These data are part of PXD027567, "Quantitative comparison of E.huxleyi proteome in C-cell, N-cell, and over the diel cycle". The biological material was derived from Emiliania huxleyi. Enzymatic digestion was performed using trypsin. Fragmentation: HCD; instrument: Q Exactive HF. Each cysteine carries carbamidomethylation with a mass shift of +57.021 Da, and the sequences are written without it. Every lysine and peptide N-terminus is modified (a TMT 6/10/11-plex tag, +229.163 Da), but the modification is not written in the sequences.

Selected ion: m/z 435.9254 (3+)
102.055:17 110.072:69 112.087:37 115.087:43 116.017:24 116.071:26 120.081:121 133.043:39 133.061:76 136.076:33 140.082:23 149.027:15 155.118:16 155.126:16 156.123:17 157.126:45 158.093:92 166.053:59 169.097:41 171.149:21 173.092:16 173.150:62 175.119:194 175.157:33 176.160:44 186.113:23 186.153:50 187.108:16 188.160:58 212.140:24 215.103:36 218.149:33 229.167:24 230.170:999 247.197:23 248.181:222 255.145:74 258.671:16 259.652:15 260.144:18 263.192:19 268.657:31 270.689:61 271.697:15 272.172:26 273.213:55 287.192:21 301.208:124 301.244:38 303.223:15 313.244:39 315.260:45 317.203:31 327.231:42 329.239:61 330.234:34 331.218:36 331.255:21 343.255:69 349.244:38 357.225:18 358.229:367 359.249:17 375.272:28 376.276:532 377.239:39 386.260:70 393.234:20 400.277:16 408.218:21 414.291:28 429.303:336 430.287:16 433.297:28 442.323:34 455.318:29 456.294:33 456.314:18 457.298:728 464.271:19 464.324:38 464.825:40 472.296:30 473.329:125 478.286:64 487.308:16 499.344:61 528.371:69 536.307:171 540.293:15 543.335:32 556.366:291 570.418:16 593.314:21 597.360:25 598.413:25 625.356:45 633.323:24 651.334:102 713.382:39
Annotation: {"y1 +K": 376.28, "y2 +C": 536.31, "y2(2+)": 268.66, "y3 +D": 651.33, "b1 +A": 301.21, "b2 +G": 358.23, "b3 +V": 457.30, "b4 +V": 556.37, "y1-NH3": 359.25, "y2-NH3(2+)": 260.14, "y3-H2O": 633.32, "a1": 273.21, "a2": 330.23, "a3": 429.30, "a4": 528.37, "immonium C(cam)": 133.04, "whole tag": 230.17}
Candidate: AGVVVDCK
ID confidence: almost certain, 99%
Modifications: only the fixed ones
Formula: C51[13C]8H102N12[15N]2O16S
Monoisotopic mass: 1304.7528 Da
Mass error: +1.2 ppm
Cleavages seen: 7 of 7
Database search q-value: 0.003
Residues the ladder does not order: none